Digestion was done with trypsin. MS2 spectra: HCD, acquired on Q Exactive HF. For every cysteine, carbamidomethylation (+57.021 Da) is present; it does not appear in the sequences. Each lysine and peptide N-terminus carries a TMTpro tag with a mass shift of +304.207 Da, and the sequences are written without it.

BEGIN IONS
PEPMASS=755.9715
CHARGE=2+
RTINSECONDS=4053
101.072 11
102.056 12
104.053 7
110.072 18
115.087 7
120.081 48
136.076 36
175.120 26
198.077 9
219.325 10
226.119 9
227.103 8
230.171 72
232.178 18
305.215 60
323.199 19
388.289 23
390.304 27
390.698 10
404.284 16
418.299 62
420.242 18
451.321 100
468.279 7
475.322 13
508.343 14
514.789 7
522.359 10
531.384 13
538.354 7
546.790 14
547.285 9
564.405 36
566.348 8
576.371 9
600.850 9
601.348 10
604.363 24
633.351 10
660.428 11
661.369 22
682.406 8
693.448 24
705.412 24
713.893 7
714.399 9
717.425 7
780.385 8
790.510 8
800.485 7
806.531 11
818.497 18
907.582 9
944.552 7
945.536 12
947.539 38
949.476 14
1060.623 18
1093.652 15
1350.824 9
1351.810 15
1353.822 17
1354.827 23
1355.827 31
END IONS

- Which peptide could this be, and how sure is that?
  LGETLELK
Chance of being right: 95%
Competing matches: LGETIELK, probability 5%

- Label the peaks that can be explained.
  - E immonium, 102.056
- intact tag, 305.215
- a1, 390.304
- b1, 418.299
- y1, 451.321
- b2, 475.322
- y2, 564.405
- a3, 576.371
- b3, 604.363
- y3, 693.448
- b4, 705.412
- b5-H2O, 800.485
- y4, 806.531
- b5, 818.497
- y5, 907.582
- b6, 947.539
- b7, 1060.623
- y7, 1093.652